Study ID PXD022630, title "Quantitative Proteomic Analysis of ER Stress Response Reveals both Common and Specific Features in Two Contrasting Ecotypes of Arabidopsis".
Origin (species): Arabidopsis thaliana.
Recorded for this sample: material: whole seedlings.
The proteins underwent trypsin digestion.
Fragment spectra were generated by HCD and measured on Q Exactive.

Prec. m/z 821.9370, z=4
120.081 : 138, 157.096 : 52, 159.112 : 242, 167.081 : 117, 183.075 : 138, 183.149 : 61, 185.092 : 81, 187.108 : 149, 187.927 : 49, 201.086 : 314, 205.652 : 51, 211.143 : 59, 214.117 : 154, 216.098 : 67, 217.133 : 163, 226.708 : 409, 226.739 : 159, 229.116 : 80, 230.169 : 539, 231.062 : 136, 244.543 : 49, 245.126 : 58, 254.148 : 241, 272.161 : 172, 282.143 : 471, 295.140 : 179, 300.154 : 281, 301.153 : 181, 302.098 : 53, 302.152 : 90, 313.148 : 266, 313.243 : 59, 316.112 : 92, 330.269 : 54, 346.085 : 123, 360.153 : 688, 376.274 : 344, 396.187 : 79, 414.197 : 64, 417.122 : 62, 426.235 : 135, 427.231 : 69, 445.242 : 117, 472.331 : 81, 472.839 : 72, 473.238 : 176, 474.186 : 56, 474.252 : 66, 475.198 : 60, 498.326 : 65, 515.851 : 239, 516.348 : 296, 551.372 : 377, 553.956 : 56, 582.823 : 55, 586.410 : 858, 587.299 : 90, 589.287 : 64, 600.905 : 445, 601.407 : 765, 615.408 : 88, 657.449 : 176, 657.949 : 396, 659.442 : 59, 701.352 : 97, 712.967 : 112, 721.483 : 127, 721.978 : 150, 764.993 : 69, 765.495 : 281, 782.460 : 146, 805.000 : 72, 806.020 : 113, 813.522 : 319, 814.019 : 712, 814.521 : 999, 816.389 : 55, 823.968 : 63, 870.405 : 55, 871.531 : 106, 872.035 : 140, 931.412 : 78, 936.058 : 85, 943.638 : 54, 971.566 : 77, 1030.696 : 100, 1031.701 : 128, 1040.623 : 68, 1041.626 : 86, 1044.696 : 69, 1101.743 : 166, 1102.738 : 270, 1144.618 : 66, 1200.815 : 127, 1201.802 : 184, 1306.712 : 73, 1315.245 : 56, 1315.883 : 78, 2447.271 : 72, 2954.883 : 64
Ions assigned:
mz,ion
120.081,imm. F
183.075,b2-H2O
201.086,b2
230.169,tag ion
272.161,a3
282.143,b3-H2O
295.140,int(PSQ-H2O)
300.154,b3
301.153,int(SVN)
302.098,int(DDA)
313.148,int(PSQ)
316.112,int(DAE)
346.085,int(DDD)
360.153,int(PFD)
376.274,y1
396.187,b4-H2O
414.197,b4
417.122,int(DDDA)
426.235,int(PSQI)
427.231,int(PSQI) iso1
472.331,y4++
472.839,y4++ iso1
473.238,int(PFDL)
515.851,y5++
516.348,y5++ iso1
551.372,y6++
586.410,y3
600.905,y7++
615.408,int(VASK(tmt))
657.449,y8++
701.352,int(PFDLLD)
712.967,y9-NH3++
721.483,y9++
721.978,y9++ iso1
764.993,y10++
805.000,y11-NH3++
813.522,y11++
1030.696,y5
1031.701,y5 iso1
1101.743,y6
1200.815,y7
1201.802,y7 iso1
Leading candidate: (ac)-ASVNPFDLLDDDAEDPSQIVASK(tmt)PLK(tmt)
ID confidence: 99%
Modifications: acetylation on the N-terminus, a TMT 6/10/11-plex tag on K23 and a TMT 6/10/11-plex tag on K26; Elemental formula: C140[13C]8H236N32[15N]2O49; Calculated mass: 3283.7229 Da; Intensity explained: 52%; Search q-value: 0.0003; Stretches of unproven order: A1-S2, P5-D15, P24-L25